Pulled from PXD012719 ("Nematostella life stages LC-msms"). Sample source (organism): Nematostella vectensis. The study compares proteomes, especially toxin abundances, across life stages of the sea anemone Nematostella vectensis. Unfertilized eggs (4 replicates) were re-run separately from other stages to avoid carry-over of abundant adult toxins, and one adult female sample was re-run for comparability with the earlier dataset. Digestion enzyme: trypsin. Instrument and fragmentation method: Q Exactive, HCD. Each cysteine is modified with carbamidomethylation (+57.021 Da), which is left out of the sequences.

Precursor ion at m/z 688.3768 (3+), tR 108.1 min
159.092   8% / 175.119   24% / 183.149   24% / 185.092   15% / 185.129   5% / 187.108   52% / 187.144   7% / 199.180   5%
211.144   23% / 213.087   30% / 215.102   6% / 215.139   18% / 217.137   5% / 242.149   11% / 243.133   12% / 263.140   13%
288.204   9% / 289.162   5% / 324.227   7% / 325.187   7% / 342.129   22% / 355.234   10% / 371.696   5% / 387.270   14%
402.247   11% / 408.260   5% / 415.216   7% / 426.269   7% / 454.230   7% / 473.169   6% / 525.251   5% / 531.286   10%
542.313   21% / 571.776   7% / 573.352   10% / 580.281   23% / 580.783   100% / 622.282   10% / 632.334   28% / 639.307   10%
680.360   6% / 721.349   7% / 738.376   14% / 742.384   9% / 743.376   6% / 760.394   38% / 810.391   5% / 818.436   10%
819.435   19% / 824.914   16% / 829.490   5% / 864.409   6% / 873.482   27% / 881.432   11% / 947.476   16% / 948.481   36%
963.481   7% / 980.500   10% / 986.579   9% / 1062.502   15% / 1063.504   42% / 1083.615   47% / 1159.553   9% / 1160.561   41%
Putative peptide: LEPLNEGGAVPLLQTEINR
P(correct): 0.99
Formula: C90H151N25O30 | Monoisotopic mass: 2062.1059 Da | Mass error: +1.3 ppm | Bonds covered: 12 of 18 | Protein: Leucine zipper transcription factor-like protein 1 (NEMVEDRAFT_v1g91032, A7RRK9) | Taxon: Nematostella vectensis | Neutral mass: 2062.109 Da | Termini: one end was not made by the enzyme | Order taken from the database: L1-E2, P3-G8
Peak assignments: 175.12 is y1 +R; 289.16 is y2 +N; 402.25 is y3 +I; 531.29 is y4 +E; 632.33 is y5 +T; 760.39 is y6 +Q; 873.48 is y7 +L; 986.58 is y8 +L; 1083.62 is y9 +P; 542.31 is y9^2+; 243.13 is b2 +LE; 810.39 is b8; 881.43 is b9 +A; 980.50 is b10 +V; 742.38 is y6-H2O; 743.38 is y6-NH3; 371.70 is y6-H2O^2+; 864.41 is b9-NH3; 963.48 is b10-NH3; 215.14 is a2; 324.23 is int. PLL; 325.19 is int. PLN; 355.23 is int. LLQ; 454.23 is int. EPLN